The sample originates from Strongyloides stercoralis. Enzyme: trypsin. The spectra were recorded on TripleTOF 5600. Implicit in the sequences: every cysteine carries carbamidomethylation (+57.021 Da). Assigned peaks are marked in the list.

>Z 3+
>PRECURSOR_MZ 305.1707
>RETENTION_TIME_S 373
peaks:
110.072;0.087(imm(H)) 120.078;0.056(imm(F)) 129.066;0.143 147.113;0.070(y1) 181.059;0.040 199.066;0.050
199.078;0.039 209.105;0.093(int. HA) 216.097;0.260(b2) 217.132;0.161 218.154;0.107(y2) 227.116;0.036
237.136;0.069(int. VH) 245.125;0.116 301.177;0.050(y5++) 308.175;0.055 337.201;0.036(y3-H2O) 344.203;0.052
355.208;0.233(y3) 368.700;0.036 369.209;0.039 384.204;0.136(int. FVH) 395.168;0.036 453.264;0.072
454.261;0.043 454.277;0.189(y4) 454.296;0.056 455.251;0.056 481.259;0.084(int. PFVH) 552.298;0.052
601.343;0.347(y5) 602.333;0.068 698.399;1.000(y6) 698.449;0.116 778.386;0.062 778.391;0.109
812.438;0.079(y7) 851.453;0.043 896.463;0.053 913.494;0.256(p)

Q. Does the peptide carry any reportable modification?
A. No reportable modification.

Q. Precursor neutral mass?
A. First m/z − 1.00728, then × 3: 912.490 Da.

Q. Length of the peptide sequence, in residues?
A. 8 amino acid residues.

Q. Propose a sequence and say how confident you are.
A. TNPFVHAK
Confidence: high

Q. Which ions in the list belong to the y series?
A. y1, y2, y3, y4, y5, y6 and y7.